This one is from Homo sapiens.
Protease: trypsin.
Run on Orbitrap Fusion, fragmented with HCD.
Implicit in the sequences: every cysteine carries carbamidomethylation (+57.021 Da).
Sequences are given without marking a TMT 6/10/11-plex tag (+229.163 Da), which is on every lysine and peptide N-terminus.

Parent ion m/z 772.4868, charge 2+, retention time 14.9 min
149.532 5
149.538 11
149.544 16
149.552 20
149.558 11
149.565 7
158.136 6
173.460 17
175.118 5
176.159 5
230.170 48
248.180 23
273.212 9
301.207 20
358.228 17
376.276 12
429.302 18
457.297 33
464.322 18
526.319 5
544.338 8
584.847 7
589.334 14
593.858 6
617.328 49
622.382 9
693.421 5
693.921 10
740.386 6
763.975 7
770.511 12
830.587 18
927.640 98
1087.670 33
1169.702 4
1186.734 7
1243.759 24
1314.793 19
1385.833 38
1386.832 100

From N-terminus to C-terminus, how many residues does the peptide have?
Peptide length = 8 residues.

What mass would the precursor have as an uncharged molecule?
The value is 1542.959 Da, the product of (m/z − 1.00728) and 2.

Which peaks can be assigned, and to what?
y(1) +K 376.28 | y(3) +PK 830.59 | y(4) +P 927.64 | y(4)^2+ 464.32 | y(5) +C 1087.67 | y(5)^2+ 544.34 | y(6) +V 1186.73 | y(7) +G 1243.76 | y(7)^2+ 622.38 | b(1) +A 301.21 | b(2) +G 358.23 | b(3) +V 457.30 | b(4) +C 617.33 | b(7)^2+ +PPK 584.85 | y(6)-17 1169.70 | a(1) 273.21 | a(3) 429.30 | a(4) 589.33 | precursor-17^2+ 763.98 | tag ion 230.17

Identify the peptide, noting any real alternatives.
AGVCPPKK 0.99

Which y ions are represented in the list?
y1, y3, y4, y5, y6 and y7.

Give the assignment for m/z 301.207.
The peak at m/z 301.207 belongs to b(1), i.e. the first residue (A), charge 1+.

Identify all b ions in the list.
b1, b2, b3, b4 and b7.

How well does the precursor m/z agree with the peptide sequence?
Compared with the calculated m/z (772.4835), the error amounts to +4.3 ppm.